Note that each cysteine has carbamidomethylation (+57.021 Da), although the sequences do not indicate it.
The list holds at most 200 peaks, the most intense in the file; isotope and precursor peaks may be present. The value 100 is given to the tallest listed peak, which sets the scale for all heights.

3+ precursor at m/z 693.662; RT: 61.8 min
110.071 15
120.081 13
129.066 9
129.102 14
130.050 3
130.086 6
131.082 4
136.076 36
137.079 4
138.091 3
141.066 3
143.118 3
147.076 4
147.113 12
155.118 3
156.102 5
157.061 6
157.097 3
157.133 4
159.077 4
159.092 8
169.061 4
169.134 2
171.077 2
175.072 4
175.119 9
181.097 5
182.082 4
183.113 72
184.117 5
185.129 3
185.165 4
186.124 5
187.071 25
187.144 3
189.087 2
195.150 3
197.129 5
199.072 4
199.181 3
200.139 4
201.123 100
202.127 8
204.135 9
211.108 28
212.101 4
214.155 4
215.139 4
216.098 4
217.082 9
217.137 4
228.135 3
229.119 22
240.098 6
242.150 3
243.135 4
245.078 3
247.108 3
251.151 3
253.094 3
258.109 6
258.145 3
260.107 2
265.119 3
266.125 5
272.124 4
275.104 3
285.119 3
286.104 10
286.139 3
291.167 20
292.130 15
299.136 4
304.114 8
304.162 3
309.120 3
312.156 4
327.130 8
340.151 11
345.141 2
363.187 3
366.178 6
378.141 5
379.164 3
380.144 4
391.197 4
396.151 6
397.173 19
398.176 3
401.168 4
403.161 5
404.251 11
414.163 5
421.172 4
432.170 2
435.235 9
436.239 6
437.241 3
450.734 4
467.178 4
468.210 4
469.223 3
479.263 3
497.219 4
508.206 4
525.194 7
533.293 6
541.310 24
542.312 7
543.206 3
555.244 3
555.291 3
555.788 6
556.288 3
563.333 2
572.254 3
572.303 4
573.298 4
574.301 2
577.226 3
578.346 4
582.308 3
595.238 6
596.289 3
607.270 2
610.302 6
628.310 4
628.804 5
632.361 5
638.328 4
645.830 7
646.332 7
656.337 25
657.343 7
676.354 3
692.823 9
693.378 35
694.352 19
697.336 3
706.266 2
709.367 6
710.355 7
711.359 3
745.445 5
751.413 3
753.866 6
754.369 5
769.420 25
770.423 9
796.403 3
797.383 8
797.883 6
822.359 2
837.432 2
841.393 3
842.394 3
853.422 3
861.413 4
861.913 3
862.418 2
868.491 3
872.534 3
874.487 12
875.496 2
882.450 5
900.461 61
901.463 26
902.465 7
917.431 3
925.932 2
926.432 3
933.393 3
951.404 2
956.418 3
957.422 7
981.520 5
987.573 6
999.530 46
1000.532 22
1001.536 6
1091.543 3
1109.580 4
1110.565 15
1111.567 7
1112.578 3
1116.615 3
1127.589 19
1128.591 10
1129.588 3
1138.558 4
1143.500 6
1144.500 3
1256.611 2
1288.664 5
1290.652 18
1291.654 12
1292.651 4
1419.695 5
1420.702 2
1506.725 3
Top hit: EVEGASSEYQVMIDHLSGK
Certainty: near certain, 99%
Elemental formula: C88H139N23O33S | Calculated mass: 2077.9626 Da | Share of listed intensity explained: 65% | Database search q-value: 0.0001 | Protein match: Phenylacetate-coenzyme A ligase (GQ588_07945, A0A857DKT2) | Protein's organism: Dehalobacter restrictus | Precursor neutral mass: 2077.964 Da | Order not fixed by the main ion series: E1-V2, G4-A5
Matched peaks:
- imm H, 110.071
- internal GA, 129.066
- y1-H2O, 129.102
- y1-NH3, 130.086
- internal AS-CO, 131.082
- imm Y, 136.076
- imm Y 13C, 137.079
- internal AS-H2O, 141.066
- internal SS-CO, 147.076
- y1, 147.113
- internal SS-H2O, 157.061
- internal AS, 159.077
- internal EG-H2O, 169.061
- internal SS, 175.072
- y2-H2O, 186.124
- internal EG, 187.071
- internal SE-CO, 189.087
- internal SE-H2O, 199.072
- internal QV-CO, 200.139
- a2, 201.123
- a2 13C, 202.127
- y2, 204.135
- b2-H2O, 211.108
- internal GAS, 216.098
- internal SE, 217.082
- internal QV, 228.135
- b2, 229.119
- internal EGA-H2O, 240.098
- internal HL, 251.151
- internal DH, 253.094
- internal EGA, 258.109
- internal LSG, 258.145
- internal SSE-H2O, 286.104
- internal VEG, 286.139
- y3, 291.167
- internal YQ, 292.130
- internal SSE, 304.114
- b3-H2O, 340.151
- internal EGAS, 345.141
- internal IDH, 366.178
- internal SEY, 380.144
- internal YQV, 391.197
- b4-H2O, 397.173
- b4-H2O 13C, 398.176
- internal EYQ-H2O, 403.161
- y4, 404.251
- internal EYQ, 421.172
- y8++, 450.734
- internal SSEY, 467.178
- b5-H2O, 468.210
- internal IDHL, 479.263
- internal MIDH, 497.219
- internal SEYQ, 508.206
- y5, 541.310
- y5 13C, 542.312
- b6-H2O, 555.244
- y10-H2O++, 555.291
- y10-NH3++, 555.788
- y10-NH3++ 13C, 556.288
- y6-H2O, 638.328
- y11++, 645.830
- y11++ 13C, 646.332
- y6, 656.337
- y6 13C, 657.343
- y12++, 710.355
- y7-H2O, 751.413
- y13++, 753.866
- y13++ 13C, 754.369
- y7, 769.420
- y7 13C, 770.423
- y14++, 797.383
- y14++ 13C, 797.883
- y16++, 861.413
- y16++ 13C, 861.913
- y16++ 13C2, 862.418
- y8-H2O, 882.450
- y8, 900.461
- y8 13C, 901.463
- y8 13C2, 902.465
- y17++, 925.932
- y17++ 13C, 926.432
- y9-H2O, 981.520
- y9, 999.530
- y9 13C, 1000.532
- y9 13C2, 1001.536
- y10-H2O, 1109.580
- y10-NH3, 1110.565
- y10-NH3 13C, 1111.567
- y10-NH3 13C2, 1112.578
- y10, 1127.589
- y10 13C, 1128.591
- y10 13C2, 1129.588
- y11, 1290.652
- y11 13C, 1291.654
- y11 13C2, 1292.651
- y12, 1419.695
- y12 13C, 1420.702
- y13, 1506.725

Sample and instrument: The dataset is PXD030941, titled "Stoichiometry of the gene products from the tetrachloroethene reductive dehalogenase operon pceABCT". Origin (species): Dehalobacter restrictus. Proteins were digested with trypsin. The instrument was Orbitrap Exploris 480, and the fragmentation method was HCD.